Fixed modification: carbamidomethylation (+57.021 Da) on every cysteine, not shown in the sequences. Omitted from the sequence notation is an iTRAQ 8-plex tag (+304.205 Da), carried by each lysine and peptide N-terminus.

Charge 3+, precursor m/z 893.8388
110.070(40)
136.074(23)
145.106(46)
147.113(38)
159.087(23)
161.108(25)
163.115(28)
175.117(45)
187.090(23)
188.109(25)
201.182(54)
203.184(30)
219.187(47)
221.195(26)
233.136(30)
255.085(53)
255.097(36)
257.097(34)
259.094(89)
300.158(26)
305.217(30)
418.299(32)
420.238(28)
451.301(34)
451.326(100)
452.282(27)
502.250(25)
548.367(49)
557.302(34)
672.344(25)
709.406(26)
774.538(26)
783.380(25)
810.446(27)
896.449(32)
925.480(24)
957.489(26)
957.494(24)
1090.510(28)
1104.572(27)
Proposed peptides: {"DHISAEFQDGFLQIIIPK": 0.90}
PTMs: only the fixed ones
Error: +2.0 ppm
Explained intensity: 26%
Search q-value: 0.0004
Residues whose order the peaks leave open: I3-E6, Q8-I14
Peaks accounted for: 451.326 = y1+; 548.367 = y2+; 110.070 = imm H; 557.302 = b2+; 420.238 = b1+; 810.446 = b5-H2O+; 1104.572 = b7+; 774.538 = y4+; 957.494 = b6+

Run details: Sample organism: Arachis hypogaea. Experimental condition: run type: fraction series; material: shell; extract: high-pH reversed-phase peptide fraction; itraq channels: mixed treatment conditions. Digestion was done with trypsin. The instrument in this experiment was TripleTOF 5600.